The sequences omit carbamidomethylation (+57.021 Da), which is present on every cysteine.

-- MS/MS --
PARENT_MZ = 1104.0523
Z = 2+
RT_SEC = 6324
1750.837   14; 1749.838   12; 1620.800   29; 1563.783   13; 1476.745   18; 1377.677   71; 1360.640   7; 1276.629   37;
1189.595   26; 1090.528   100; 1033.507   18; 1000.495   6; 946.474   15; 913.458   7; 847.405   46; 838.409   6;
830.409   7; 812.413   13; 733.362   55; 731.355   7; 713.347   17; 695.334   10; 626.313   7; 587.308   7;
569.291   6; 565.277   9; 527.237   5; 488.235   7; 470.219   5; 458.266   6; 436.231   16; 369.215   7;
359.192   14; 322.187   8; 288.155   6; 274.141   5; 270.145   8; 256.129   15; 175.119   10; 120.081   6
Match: VSSLAEGSVTSVGSVNPAENFR [0.99]
PTMs: none
Elemental formula: C93H151N27O35
Calculated mass: 2206.0866 Da
Precursor error: +1.6 ppm
Bonds covered: 17 of 21
Source protein: X-ray repair cross-complementing protein 5 (XRCC5, P13010)
Location: 578-599
Organism: Homo sapiens
Interpreted peaks:
y10 1090.53
y13 1377.68
y6 733.36
y7 847.41
y12 1276.63
y16 1620.80
y11 1189.60
y9 1033.51
y14 1476.75
b8-H2O 713.35
y3 436.23
b3-H2O 256.13
y8 946.47
y17 M+1 1750.84
int(SSLA) 359.19
b9-H2O 812.41
y15 1563.78
y17 1749.84
y1 175.12
y4 565.28
y2 322.19
int(SSL-H2O) 270.15
b10-H2O 913.46
b6 587.31
b7-H2O 626.31
b8 731.36
y13-NH3 1360.64
b4-H2O 369.22
int(SSL) 288.16
immonium F 120.08
b6-H2O 569.29
b5 458.27
b11-H2O 1000.50
b3 274.14

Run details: Species: Homo sapiens. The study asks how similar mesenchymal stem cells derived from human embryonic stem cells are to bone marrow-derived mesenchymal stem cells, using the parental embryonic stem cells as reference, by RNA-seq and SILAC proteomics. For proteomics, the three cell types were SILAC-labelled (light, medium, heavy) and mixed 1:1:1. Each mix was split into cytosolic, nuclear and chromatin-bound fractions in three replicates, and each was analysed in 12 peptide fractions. Acquired with HCD fragmentation.